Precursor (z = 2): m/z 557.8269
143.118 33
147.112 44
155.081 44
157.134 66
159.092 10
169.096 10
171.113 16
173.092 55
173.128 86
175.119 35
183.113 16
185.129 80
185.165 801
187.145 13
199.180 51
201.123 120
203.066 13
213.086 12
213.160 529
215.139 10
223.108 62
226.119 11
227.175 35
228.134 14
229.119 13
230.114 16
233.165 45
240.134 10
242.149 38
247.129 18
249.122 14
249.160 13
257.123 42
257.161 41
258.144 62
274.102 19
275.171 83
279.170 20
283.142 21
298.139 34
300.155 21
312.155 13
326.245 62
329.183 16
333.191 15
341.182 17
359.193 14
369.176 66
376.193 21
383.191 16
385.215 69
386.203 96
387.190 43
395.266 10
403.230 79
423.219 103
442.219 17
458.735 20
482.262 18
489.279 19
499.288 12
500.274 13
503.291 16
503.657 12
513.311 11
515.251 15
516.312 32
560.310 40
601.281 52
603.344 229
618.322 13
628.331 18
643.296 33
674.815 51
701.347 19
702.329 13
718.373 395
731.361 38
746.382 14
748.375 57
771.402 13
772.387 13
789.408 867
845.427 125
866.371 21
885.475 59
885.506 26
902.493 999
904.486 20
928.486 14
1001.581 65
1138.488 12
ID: LVIADSLQQK
Confidence in the match: confident
Competing matches: none close
PTMs: none | Chemical formula: C49H87N13O16 | Cleavages seen: 8 of 9 | Peptide ends: one end was not made by the enzyme
What each peak is:
m/z 147.112: y(1)
m/z 157.134: int. IA-28
m/z 173.128: int. SL-28
m/z 183.113: int. SL-18
m/z 185.129: int. IA
m/z 185.165: a(2)
m/z 201.123: int. SL
m/z 203.066: int. DS
m/z 213.160: b(2)
m/z 242.149: int. LQ
m/z 257.123: int. QQ
m/z 257.161: y(2)-18
m/z 258.144: y(2)-17
m/z 274.102: int. ADS
m/z 275.171: y(2)
m/z 300.155: int. IAD
m/z 326.245: b(3)
m/z 329.183: int. SLQ
m/z 386.203: y(3)-17
m/z 387.190: int. IADS
m/z 403.230: y(3)
m/z 499.288: y(4)-17
m/z 516.312: y(4)
m/z 603.344: y(5)
m/z 701.347: y(6)-17
m/z 718.373: y(6)
m/z 771.402: y(7)-18
m/z 772.387: y(7)-17
m/z 789.408: y(7)
m/z 885.475: y(8)-17
m/z 902.493: y(8)

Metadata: Source organism: Homo sapiens. Sample details: strain: LS174T; material: colon epithelial cell line. Cleaved with trypsin. Instrument = Q Exactive. The peak lists were processed by MaxQuant, which moves fragments of known charge to their 1+ m/z.